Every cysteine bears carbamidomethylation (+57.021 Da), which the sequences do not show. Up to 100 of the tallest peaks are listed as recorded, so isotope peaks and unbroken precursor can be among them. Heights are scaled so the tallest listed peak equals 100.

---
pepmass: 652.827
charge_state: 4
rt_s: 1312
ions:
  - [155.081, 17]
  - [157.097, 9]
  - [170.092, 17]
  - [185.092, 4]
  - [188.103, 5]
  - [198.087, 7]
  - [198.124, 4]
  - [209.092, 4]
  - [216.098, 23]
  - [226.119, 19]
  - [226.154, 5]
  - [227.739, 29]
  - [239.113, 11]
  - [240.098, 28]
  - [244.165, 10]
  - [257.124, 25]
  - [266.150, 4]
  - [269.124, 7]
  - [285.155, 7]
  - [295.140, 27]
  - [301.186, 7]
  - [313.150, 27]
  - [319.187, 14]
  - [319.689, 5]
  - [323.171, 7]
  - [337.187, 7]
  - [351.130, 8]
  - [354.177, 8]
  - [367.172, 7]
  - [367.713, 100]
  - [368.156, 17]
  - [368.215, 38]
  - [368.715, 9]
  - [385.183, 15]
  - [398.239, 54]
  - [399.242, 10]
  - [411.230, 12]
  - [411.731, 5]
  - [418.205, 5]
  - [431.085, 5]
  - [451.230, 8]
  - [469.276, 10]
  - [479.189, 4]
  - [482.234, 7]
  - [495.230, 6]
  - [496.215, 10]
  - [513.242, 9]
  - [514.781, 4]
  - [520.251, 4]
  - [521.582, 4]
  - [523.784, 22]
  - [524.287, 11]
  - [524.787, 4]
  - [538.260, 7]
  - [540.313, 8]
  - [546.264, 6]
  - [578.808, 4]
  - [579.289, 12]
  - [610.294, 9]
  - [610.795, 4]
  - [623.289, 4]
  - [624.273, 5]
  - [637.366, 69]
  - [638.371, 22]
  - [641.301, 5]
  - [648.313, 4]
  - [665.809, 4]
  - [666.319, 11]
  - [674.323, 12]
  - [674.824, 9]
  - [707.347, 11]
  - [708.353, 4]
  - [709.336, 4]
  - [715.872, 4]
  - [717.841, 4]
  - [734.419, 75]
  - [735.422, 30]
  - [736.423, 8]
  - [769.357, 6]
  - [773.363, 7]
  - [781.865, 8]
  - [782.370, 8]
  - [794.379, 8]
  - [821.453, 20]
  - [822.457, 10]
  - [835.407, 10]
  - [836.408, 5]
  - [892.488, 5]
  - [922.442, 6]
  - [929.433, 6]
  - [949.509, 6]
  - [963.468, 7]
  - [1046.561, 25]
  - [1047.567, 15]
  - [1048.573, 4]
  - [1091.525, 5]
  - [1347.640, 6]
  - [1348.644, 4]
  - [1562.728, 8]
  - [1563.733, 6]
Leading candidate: GGTPPQQQQQQQQQPGASPPAAPGPK, 0.99
Formula: C110H174N36O38 | Share of listed intensity explained: 77% | Observed mass: 2607.279 Da | Residues whose order the peaks leave open: G1-T3, P5-Q6, P25-K26
Identified fragments:
244.165  y2
301.186  y3
398.239  y4
469.276  y5
540.313  y6
637.366  y7
319.187  y7 2+
734.419  y8
367.713  y8 2+
821.453  y9
411.230  y9 2+
892.488  y10
949.509  y11
1046.561  y12
523.784  y12 2+
715.872  y15 2+
216.098  b3
313.150  b4
538.260  b6
666.319  b7
794.379  b8
922.442  b9
1562.728  b14
226.154  y2-H2O
514.781  y12-H2O 2+
578.808  y13-H2O 2+
963.468  y19-NH3 2+
1091.525  y21-NH3 2+
198.087  b3-H2O
295.140  b4-H2O
520.251  b6-H2O
188.103  a3
285.155  a4
155.081  int PG
157.097  int SP-CO
185.092  int SP
198.124  int PQ-CO
226.119  int PQ
257.124  int QQ
266.150  int PPA
323.171  int PPQ
337.187  int PPAA
354.177  int PQQ
385.183  int QQQ
451.230  int PPQQ
482.234  int PQQQ
513.242  int QQQQ
579.289  int PPQQQ
610.294  int PQQQQ
707.347  int PPQQQQ
319.689  y7 2+ 13C
368.215  y8 2+ 13C
368.715  y8 2+ 13C2
399.242  y4 13C
411.731  y9 2+ 13C
524.287  y12 2+ 13C
524.787  y12 2+ 13C2
638.371  y7 13C
708.353  int PPQQQQ 13C
735.422  y8 13C
736.423  y8 13C2
822.457  y9 13C
1047.567  y12 13C
1048.573  y12 13C2
1563.733  b14 13C

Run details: For digestion, trypsin was used. Fragmentation: HCD.